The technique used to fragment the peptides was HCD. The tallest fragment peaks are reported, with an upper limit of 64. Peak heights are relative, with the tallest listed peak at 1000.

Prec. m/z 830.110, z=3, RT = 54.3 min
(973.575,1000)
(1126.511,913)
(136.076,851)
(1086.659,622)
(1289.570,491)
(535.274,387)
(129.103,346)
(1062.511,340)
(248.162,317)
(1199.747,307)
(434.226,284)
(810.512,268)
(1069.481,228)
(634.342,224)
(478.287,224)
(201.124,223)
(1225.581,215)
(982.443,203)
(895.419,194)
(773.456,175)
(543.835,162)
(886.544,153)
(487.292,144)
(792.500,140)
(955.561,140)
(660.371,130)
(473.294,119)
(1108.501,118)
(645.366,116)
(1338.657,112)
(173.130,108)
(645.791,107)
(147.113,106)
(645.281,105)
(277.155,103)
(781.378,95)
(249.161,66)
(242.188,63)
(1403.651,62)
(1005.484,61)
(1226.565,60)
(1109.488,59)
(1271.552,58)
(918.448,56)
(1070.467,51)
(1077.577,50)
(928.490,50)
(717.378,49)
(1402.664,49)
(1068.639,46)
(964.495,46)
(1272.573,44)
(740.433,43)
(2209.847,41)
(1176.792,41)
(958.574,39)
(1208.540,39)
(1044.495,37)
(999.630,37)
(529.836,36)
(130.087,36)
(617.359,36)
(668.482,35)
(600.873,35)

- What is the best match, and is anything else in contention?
  SLLKPLGTYILYGSSNM[Oxidation]VTGETK
Confidence in the match: 99%

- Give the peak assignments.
  147.113 is y1, 248.162 is y2, 434.226 is y4, 535.274 is y5, 634.342 is y6, 781.378 is y7, 895.419 is y8, 1069.481 is y10, 1126.511 is y11, 1289.570 is y12, 1402.664 is y13, 201.124 is b2, 810.512 is b8, 973.575 is b9, 487.292 is b9++, 1086.659 is b10, 543.835 is b10++, 1199.747 is b11, 129.103 is y1-H2O, 130.087 is y1-NH3, 717.378 is y7-CH4SO, 1005.484 is y10-CH4SO, 1062.511 is y11-CH4SO, 1108.501 is y11-H2O, 1109.488 is y11-NH3, 1225.581 is y12-CH4SO, 1271.552 is y12-H2O, 1338.657 is y13-CH4SO, 792.500 is b8-H2O, 955.561 is b9-H2O, 478.287 is b9-H2O++, 1068.639 is b10-H2O, 173.130 is a2, 242.188 is internal LK, 249.161 is internal YI-CO, 277.155 is internal YI, 645.366 is internal PLGTYI, 136.076 is imm Y

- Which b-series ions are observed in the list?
  b2, b8, b9, b10 and b11.

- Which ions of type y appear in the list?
  y1, y2, y4, y5, y6, y7, y8, y10, y11, y12 and y13.

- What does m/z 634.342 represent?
  m/z 634.342 is y6: the last 6 residues (VTGETK), charge 1+.